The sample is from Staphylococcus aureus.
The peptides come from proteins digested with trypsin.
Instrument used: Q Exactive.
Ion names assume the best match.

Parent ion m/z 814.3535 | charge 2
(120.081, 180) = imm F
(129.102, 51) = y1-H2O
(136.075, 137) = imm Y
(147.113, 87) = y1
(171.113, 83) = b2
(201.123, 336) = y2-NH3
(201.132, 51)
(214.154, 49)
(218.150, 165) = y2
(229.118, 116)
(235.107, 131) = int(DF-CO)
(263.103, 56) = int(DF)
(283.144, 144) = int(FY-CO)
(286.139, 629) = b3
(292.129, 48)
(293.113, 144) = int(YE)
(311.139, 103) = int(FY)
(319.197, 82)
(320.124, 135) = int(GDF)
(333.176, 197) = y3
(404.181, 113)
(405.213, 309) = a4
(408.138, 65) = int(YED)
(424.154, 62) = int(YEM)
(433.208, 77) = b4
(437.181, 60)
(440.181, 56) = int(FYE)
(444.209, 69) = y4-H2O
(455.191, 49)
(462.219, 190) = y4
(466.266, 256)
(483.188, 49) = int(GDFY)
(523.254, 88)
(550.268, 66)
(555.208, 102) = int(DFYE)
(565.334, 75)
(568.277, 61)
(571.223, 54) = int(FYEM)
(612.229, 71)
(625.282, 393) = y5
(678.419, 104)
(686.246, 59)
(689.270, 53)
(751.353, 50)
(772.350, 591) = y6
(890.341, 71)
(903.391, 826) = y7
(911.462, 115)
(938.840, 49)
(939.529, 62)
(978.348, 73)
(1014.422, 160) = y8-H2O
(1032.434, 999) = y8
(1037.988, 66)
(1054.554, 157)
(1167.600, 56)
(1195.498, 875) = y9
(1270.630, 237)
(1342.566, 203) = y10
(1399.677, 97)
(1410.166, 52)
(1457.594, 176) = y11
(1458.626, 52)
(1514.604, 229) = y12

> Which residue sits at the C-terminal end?
It is lysine (K).

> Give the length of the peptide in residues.
A total of 13 residues.

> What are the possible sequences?
#1 LGDFYEMFYEDAK	very strong

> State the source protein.
DNA mismatch repair protein MutS (mutS, P0C1S1), residues 27 to 39; it is shared, with other genes numbering 4.